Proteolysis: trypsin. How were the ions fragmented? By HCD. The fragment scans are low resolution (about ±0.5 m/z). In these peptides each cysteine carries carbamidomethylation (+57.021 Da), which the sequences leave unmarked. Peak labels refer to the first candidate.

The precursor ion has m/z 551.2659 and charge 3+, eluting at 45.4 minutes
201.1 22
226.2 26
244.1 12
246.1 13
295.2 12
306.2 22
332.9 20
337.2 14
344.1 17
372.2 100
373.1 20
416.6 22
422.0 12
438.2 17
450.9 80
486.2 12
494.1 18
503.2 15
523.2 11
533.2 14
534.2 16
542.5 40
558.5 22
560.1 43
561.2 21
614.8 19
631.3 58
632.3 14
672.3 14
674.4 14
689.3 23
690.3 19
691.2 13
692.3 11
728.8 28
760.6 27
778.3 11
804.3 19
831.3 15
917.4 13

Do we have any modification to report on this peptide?
No, there is none to report.

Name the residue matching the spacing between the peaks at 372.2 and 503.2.
The gap comes to 131.0. The residue that fits is methionine (M), residue mass 131.0.

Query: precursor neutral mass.
1650.776 Da, calculated as (m/z − 1.00728) × 3.

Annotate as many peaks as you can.
b(3)-H2O at 344.1, y(3) at 372.2, y(3) iso1 at 373.1, y(8)^2 at 416.6, y(4)-NH3 at 486.2, y(4) at 503.2, y(5) at 560.1, y(6) at 631.3, y(6) iso1 at 632.3, b(13)^2 at 689.3, y(8) at 831.3

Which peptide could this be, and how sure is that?
FTLCGIEAEAGMPQK
Confidence: almost certain
Competing matches: none found

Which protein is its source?
Putative ABC transporter ATP-binding protein AlbC (albC, P71009), residues 61 to 75.

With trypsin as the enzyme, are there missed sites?
None present.

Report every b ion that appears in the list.
b13.